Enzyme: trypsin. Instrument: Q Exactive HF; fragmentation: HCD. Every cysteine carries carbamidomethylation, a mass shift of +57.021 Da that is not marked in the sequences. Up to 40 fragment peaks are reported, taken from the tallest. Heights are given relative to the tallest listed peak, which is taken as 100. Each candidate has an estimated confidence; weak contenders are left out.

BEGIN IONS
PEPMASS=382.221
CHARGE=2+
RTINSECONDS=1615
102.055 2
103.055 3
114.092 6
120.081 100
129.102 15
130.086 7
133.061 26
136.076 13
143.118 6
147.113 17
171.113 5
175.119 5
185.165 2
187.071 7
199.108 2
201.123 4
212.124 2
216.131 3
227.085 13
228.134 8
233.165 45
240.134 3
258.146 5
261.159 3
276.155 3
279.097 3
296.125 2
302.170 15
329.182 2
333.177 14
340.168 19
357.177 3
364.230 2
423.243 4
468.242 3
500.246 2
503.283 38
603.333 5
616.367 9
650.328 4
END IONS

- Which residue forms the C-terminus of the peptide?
  Lysine, i.e. K.

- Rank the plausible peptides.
  1. FIGLGEK, high

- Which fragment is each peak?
    102.055 immonium E
  120.081 immonium F
  129.102 y1-H2O
  130.086 y1-NH3
  143.118 int. IG-CO
  147.113 y1
  171.113 int. IG
  187.071 int. GE
  228.134 int. GLG
  233.165 a2
  258.146 y2-H2O
  261.159 b2
  276.155 y2
  333.177 y3
  357.177 int. GLGE
  503.283 y5
  616.367 y6